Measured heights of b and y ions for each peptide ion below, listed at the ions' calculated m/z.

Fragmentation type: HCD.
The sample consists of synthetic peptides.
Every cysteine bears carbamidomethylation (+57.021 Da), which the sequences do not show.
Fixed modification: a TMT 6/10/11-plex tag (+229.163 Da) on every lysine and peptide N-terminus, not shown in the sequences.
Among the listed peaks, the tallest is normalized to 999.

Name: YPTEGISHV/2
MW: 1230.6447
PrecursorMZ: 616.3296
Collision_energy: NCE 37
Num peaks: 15
255.1452 999 y_2
342.1772 450 y_3
393.2336 839 b_1
455.2613 20 y_4
490.2863 40 b_2
512.2827 70 y_5
557.7902 90 b_8^2
591.3340 140 b_3
641.3253 30 y_6
720.3766 310 b_4
742.3730 20 y_7
777.3980 939 b_5
839.4258 130 y_8
890.4821 509 b_6
977.5141 659 b_7

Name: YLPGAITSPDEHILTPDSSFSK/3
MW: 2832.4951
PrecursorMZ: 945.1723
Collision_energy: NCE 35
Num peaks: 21
376.2757 150 y_1
393.2336 150 b_1
463.3078 90 y_2
506.3176 250 b_2
610.3762 40 y_3
660.3918 40 b_4
697.4082 40 y_4
731.4290 160 b_5
755.8906 130 b_12^2
784.4402 170 y_5
812.4326 30 b_13^2
844.5130 120 b_6
899.4672 40 y_6
945.5607 999 b_7
996.5200 320 y_7
1032.5928 110 b_8
1097.5676 120 y_8
1210.6517 130 y_9
1244.6724 60 b_10
1323.7357 30 y_10
1373.7150 160 b_11

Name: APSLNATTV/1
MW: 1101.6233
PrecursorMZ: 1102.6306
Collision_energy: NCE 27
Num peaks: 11
301.2073 779 b_1
398.2601 60 b_2
485.2921 210 b_3
505.2617 20 y_5
598.3762 480 b_4
618.3457 30 y_6
712.4191 519 b_5
783.4562 629 b_6
802.4305 999 y_8
884.5039 629 b_7
985.5516 480 b_8

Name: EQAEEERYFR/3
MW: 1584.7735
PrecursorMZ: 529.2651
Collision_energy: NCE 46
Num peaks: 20
175.1190 809 y_1
321.1795 170 y_4^2
322.1874 300 y_2
359.2128 719 b_1
385.7008 230 y_5^2
450.2221 130 y_6^2
485.2507 500 y_3
487.2714 999 b_2
514.7434 20 y_7^2
550.2620 70 y_8^2
551.2723 80 b_7^2
558.3085 450 b_3
614.2913 120 y_9^2
641.3518 30 y_4
687.3511 290 b_4
706.3382 20 b_9^2
770.3944 20 y_5
816.3937 90 b_5
899.4370 20 y_6
945.4363 40 b_6

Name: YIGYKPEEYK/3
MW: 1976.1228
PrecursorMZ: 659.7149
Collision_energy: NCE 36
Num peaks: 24
376.2757 200 y_1
393.2336 519 b_1
447.7422 20 y_5^2
506.3176 260 b_2
539.3391 290 y_2
542.3338 569 b_5^2
563.3391 160 b_3
590.8602 20 b_6^2
626.3711 150 y_6^2
655.3815 190 b_7^2
668.3817 220 y_3
707.9028 80 y_7^2
719.9028 200 b_8^2
726.4024 160 b_4
736.4135 450 y_8^2
792.9555 440 y_9^2
797.4243 80 y_4
801.4344 90 b_9^2
894.4770 999 y_5
1083.6603 60 b_5
1251.7349 30 y_6
1414.7982 10 y_7
1438.7982 10 b_8
1471.8197 20 y_8

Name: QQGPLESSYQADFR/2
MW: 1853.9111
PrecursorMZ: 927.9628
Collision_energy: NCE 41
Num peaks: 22
175.1190 240 y_1
322.1874 999 y_2
358.2288 330 b_1
437.2143 40 y_3
486.2874 200 b_2
508.2514 60 y_4
543.3088 170 b_3
636.3100 30 y_5
640.3616 20 b_4
753.4457 110 b_5
799.3734 40 y_6
882.4882 120 b_6
886.4053 50 y_7
969.5203 60 b_7
973.4374 150 y_8
1056.5522 60 b_8
1102.4800 50 y_9
1215.5641 20 y_10
1219.6156 30 b_9
1312.6168 70 y_11
1369.6383 110 y_12
1497.6969 30 y_13

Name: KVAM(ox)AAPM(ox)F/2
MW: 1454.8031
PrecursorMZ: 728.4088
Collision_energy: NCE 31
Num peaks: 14
313.1216 90 y_2
410.1744 999 y_3
452.7881 40 b_4^2
481.2115 60 y_4
488.3067 150 b_5^2
523.8253 779 b_6^2
572.3516 70 b_7^2
587.4281 40 b_1
645.8693 200 b_8^2
686.4965 40 b_2
757.5336 40 b_3
904.5690 40 b_4
975.6061 110 b_5
1046.6433 509 b_6

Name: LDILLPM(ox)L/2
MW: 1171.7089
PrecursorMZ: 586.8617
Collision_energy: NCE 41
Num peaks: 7
279.1373 250 y_2
343.2543 90 b_1
376.1901 400 y_3
458.2812 999 b_2
571.3653 899 b_3
684.4493 969 b_4
797.5334 240 b_5

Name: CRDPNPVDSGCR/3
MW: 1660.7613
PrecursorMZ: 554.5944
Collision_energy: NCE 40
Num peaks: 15
175.1190 779 y_1
273.6546 180 b_2^2
331.1681 999 b_3^2
390.2009 90 b_1
392.1711 90 y_3
436.7159 509 b_5^2
479.2031 889 y_4
485.2423 160 b_6^2
592.2900 400 b_8^2
594.2300 390 y_5
664.3168 90 b_10^2
693.2985 200 y_6
790.3512 569 y_7
872.4246 170 b_5
1001.4469 470 y_9

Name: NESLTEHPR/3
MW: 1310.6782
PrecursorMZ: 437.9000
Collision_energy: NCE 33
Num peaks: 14
175.1190 180 y_1
205.1190 180 y_3^2
272.1717 599 y_2
320.1641 90 y_5^2
344.2131 250 b_1
409.2306 460 y_3
473.2557 569 b_2
538.2732 410 y_4
560.2878 999 b_3
639.3209 779 y_5
673.3718 350 b_4
752.4050 140 y_6
774.4195 100 b_5
903.4621 110 b_6

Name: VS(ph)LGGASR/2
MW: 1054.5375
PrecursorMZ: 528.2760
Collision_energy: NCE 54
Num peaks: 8
175.1190 999 y_1
262.1510 170 y_2
329.2386 529 b_1
333.1881 50 y_3
390.2096 100 y_4
447.2310 230 y_5
496.2370 30 b_2
560.3151 130 y_6

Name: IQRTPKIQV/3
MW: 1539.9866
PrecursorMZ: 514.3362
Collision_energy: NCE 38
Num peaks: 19
118.0863 147 y_1
246.1448 353 y_2
314.2106 999 b_3^2
343.2543 999 b_1
359.2289 117 y_3
364.7345 353 b_4^2
407.2734 147 y_5^2
457.7972 29 y_6^2
471.3128 617 b_2
535.8478 147 y_7^2
591.8898 147 b_6^2
599.8771 500 y_8^2
627.4139 117 b_3
648.4318 147 b_7^2
716.4868 117 y_4
728.4617 59 b_4
813.5396 676 y_5
825.5144 117 b_5
914.5872 235 y_6